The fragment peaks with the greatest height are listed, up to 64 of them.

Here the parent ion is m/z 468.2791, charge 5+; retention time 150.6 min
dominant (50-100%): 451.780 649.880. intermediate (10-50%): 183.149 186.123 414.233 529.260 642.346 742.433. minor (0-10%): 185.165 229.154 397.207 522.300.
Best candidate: AKVDDLVLGKPLADLRPLFTR - very likely, 90%
Mods: none
Theoretical neutral mass: 2336.3580 Da
Explained intensity: 89%
Cleavages seen: 6 of 20
Protein match: Nucleoporin NUP2 (NUP2, P32499)
Position in protein: 102-122
Protein's organism: Saccharomyces cerevisiae
Neutral mass: 2336.359 Da
Annotated peaks: 451.780 y7++, 649.880 y11++, 742.433 y13++, 414.233 b4, 529.260 b5, 642.346 b6, 397.207 b4-NH3, 186.123 internal GK

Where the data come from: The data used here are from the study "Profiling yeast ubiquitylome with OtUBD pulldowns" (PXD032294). The biological material was derived from Saccharomyces cerevisiae. Peptides were generated by digestion with trypsin. The spectra were recorded on Q Exactive.